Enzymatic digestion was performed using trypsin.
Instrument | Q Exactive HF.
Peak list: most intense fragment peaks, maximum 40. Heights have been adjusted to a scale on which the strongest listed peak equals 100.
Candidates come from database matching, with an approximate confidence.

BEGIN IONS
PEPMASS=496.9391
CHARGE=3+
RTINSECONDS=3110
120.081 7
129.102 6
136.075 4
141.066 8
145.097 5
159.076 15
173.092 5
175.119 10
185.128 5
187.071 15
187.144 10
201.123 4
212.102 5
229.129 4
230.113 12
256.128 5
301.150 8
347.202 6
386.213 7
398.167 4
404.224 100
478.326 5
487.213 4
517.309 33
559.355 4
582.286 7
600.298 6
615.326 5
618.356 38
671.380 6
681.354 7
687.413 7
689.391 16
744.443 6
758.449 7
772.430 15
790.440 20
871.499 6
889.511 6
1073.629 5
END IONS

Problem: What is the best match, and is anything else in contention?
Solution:
* GETQALVTATLGTAR (confident)

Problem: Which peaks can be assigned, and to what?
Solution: 175.119 y1, 347.202 y3, 404.224 y4, 517.309 y5, 618.356 y6, 689.391 y7, 790.440 y8, 889.511 y9, 1073.629 y11, 187.071 b2, 487.213 b5, 600.298 b6, 229.129 y2-NH3, 386.213 y4-H2O, 671.380 y7-H2O, 772.430 y8-H2O, 871.499 y9-H2O, 398.167 b4-H2O, 582.286 b6-H2O, 681.354 b7-H2O, 159.076 a2, 145.097 internal-TA-CO, 173.092 internal-TA, 185.128 internal-AL, 201.123 internal-VT, 212.102 internal-TQ-H2O, 230.113 internal-TQ, 301.150 internal-TQA

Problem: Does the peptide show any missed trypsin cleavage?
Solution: Missed cleavages: none.